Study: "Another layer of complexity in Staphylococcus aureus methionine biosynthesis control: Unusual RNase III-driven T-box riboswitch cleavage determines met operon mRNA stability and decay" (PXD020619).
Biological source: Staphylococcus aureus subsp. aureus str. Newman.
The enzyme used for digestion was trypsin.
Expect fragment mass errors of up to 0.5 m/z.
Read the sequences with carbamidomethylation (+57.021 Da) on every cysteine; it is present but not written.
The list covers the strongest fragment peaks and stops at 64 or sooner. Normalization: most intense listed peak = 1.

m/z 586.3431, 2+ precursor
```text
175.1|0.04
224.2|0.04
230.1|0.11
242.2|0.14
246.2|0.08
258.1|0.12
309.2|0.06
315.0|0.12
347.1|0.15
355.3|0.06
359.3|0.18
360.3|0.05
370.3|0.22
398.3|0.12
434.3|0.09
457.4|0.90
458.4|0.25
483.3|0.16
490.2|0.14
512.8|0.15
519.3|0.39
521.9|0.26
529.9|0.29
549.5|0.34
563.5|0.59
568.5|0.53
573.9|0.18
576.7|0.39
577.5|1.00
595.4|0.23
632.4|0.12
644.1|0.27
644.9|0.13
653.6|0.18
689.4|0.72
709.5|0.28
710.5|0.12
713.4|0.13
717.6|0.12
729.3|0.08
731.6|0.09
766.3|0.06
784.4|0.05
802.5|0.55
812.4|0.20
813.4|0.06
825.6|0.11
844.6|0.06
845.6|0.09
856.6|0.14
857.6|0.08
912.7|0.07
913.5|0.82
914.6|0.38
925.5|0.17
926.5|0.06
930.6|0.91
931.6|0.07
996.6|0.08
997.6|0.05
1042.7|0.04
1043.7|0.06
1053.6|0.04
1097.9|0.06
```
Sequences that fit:
1. LKQLGLGDTAR (very high)
Formula: C50H90N16O16
Error: -0.4 ppm
Bonds covered: 9 of 10
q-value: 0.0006
Taxon: Staphylococcus aureus
Measured neutral mass: 1170.672 Da
Fragment matches:
y1 175.1
y2 246.2
y3 347.1
y5 519.3
y6 632.4
y7 689.4
y8 802.5
y9 930.6
y10²⁺ 529.9
b2 242.2
b3 370.3
b4 483.3
b6 653.6
b8 825.6
y8-H2O 784.4
y9-NH3 913.5
b2-H2O 224.2
precursor-H2O²⁺ 577.5
y9-NH3 M+1 914.6
y9 M+1 931.6